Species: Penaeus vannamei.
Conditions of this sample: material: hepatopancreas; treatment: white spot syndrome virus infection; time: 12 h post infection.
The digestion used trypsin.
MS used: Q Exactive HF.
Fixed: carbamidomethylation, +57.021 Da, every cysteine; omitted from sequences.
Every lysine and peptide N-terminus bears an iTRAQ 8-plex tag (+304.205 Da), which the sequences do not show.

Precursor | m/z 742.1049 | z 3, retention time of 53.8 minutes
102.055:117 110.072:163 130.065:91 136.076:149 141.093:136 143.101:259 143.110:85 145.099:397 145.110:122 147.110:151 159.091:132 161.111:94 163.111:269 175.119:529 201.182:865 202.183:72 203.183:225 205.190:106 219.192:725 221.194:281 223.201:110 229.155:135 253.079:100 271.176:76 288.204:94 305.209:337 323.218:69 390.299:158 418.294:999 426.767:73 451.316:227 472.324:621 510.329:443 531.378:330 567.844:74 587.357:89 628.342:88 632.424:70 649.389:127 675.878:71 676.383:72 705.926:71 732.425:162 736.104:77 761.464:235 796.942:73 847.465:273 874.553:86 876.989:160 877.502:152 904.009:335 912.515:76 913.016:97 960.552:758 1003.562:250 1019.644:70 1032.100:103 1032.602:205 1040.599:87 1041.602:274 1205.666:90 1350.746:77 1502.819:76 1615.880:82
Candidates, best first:
1. LITELSEDKDAILR (prob. 99%)
Chemical formula: C84[13C]14H170N24[15N]2O31; Calculated mass: 2223.2936 Da; Precursor error: -0.3 ppm; Backbone bonds with an ion: 12 of 13; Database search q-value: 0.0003; Neutral mass: 2223.293 Da
Peaks accounted for: y1 at 175.12, y2 at 288.20, y4 at 472.32, y5 at 587.36, y6 at 1019.64, y6²⁺ at 510.33, y7²⁺ at 567.84, y9 at 1350.75, y9²⁺ at 675.88, y10²⁺ at 732.43, y11²⁺ at 796.94, y12²⁺ at 847.47, y13²⁺ at 904.01, b1 at 418.29, b2 at 531.38, b3 at 632.42, b4 at 761.46, b5 at 874.55, b8 at 1205.67, b10²⁺ at 876.99, b11²⁺ at 912.52, y2-NH3 at 271.18, b12-NH3²⁺ at 960.55, a1 at 390.30, parent-H2O³⁺ at 736.10, Imm-E at 102.06, y9²⁺ M+1 at 676.38, b11²⁺ M+1 at 913.02